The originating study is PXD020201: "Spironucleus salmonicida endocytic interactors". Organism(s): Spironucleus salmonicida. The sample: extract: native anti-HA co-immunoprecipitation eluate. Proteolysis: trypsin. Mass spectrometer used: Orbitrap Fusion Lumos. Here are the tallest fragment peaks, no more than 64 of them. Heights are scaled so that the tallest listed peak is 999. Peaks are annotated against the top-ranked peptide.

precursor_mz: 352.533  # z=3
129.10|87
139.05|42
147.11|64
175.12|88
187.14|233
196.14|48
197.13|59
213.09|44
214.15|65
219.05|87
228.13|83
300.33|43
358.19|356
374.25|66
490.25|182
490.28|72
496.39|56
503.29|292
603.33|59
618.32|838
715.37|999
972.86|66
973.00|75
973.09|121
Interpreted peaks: y1 at 175.12, int PD at 213.09, b2 at 228.13, y6++ at 358.19, y3 at 374.25, y4 at 503.29, y5 at 618.32, y6 at 715.37
Matches:
1) VQLPDEAKR (secure, 99%)
Formula: C45H78N14O15; Explained intensity: 67%; Bond coverage: 6 of 8; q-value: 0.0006